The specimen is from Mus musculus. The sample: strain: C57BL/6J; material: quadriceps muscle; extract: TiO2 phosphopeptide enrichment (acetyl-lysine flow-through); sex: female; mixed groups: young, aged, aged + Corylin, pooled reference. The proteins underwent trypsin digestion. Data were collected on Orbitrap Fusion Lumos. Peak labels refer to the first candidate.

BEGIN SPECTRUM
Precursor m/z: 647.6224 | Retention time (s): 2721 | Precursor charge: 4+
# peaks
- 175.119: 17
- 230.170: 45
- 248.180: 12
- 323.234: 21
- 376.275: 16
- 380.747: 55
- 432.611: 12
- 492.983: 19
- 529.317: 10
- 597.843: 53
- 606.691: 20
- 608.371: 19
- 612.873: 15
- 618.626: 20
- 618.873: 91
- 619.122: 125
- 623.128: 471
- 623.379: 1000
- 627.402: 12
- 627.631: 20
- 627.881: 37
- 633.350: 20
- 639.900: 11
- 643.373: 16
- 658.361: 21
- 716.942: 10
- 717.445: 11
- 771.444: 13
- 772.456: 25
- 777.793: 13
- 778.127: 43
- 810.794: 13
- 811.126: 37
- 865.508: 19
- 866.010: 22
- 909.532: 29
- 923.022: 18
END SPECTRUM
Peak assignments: {"y1": 175.119, "y3²⁺": 323.234, "y4²⁺": 380.747, "b7³⁺": 432.611, "b8²⁺": 716.942, "y7-H3PO4²⁺": 529.317, "y8-H3PO4²⁺": 597.843, "b7-NH3²⁺": 639.900, "b11-H3PO4²⁺": 865.508, "b12-H3PO4²⁺": 923.022, "p-H3PO4⁴⁺": 623.128, "whole tag": 230.170, "p-H3PO4⁴⁺+i": 623.379, "b8²⁺+i": 717.445, "b11-H3PO4²⁺+i": 866.010}
Proposed sequence: [+229.1629]-RK[+229.1629]PLNIDHLS[+79.9663]DDK[+229.1629]LR
Est. probability: 90%
Also possible: n/a
Calculated monoisotopic mass: 2586.4616 Da | Intensity explained: 74% | Bond coverage: 5 of 14 | Neutral mass: 2586.460 Da